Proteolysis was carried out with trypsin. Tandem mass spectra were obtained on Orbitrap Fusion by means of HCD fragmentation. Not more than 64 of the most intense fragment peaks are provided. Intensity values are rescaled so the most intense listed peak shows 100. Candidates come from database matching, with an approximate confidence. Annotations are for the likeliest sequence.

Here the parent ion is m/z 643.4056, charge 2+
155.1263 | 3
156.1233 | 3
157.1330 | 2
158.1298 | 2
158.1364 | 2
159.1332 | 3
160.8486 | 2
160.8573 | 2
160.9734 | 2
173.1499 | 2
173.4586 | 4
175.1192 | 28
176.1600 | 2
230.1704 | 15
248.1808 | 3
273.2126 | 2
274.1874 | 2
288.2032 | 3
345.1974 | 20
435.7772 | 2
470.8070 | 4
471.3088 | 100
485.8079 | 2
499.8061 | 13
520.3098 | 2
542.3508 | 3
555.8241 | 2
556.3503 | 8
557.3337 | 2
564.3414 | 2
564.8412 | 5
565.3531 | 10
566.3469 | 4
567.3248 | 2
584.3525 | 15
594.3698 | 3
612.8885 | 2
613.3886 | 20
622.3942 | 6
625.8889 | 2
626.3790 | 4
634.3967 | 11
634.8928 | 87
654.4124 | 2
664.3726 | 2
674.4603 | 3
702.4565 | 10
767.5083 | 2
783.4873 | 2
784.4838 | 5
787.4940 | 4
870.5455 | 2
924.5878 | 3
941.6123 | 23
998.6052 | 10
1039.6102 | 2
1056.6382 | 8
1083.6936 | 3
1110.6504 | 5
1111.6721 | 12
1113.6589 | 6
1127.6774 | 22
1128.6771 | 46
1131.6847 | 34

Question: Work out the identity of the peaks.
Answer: y1 at 175.12; y2 at 288.20; y5 at 584.35; y6 at 941.61; y6++ at 471.31; b1 at 345.20; b2 at 702.46; b4 at 870.55; b4++ at 435.78; b5 at 998.61; b5++ at 499.81; b6++ at 556.35; y5-NH3 at 567.32; y6-NH3 at 924.59; a2 at 674.46; prec-H2O++ at 634.40; prec-NH3++ at 634.89; internal K[TMT6plex]PAQ at 654.41; cleaved tag at 230.17

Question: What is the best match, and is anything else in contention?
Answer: [TMT6plex]-DK[TMT6plex]PAQIR
Match probability: 95%

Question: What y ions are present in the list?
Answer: y1, y2, y5 and y6.